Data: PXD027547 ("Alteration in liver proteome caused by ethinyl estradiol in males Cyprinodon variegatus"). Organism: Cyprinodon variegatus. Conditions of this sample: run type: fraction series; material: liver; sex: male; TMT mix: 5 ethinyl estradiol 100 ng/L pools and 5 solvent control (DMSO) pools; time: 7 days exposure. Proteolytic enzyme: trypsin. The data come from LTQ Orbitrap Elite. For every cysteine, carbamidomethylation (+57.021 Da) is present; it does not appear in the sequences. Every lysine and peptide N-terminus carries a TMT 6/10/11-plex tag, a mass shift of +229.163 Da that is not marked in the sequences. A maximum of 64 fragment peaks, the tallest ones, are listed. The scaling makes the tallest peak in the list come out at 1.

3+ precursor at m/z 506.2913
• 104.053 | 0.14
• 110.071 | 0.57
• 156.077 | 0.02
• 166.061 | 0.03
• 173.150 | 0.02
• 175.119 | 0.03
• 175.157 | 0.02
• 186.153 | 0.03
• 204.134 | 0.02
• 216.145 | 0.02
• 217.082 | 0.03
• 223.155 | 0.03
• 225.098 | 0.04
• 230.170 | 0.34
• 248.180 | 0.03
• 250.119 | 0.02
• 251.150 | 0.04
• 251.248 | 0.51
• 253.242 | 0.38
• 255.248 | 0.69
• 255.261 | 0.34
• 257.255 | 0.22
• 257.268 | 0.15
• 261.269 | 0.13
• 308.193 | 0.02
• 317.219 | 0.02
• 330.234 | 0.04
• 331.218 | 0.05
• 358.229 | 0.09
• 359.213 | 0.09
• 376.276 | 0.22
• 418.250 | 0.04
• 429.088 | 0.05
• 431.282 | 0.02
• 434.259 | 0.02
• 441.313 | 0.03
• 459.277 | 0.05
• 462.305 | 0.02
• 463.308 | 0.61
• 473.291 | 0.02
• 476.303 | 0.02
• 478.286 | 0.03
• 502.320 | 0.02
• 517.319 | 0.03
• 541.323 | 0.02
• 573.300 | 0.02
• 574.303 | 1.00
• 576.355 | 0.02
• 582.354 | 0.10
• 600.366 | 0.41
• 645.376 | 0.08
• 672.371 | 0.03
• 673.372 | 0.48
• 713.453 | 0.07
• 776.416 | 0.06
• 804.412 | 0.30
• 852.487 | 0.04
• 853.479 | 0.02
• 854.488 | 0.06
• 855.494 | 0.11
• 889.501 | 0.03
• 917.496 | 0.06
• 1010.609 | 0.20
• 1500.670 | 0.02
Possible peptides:
1) QTDVMLHSK [0.99]
Formula: C60[13C]8H115N15[15N]2O19S
Theoretical neutral mass: 1515.8485 Da
Intensity explained: 57%
Backbone bonds with an ion: 8 of 8
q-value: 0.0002
Source protein: ferroxidase (A0A3Q2CWC1)
Location: 727-735
Taxon: Cyprinodon variegatus
Precursor neutral mass: 1515.852 Da
Residues the ladder does not order: none
Marked peaks: y1 376.276, y2 463.308, y3 600.366, y4 713.453, b1 358.229, b2 459.277, b3 574.303, b4 673.372, b5 804.412, b6 917.496, y2-H2O 2+ 223.155, y3-H2O 582.354, a1 330.234, a2 431.282, a4 645.376, a5 776.416, a6 889.501, int. TD 217.082, int. HS 225.098, int. LH 251.150, M immonium 104.053, H immonium 110.071, intact tag 230.170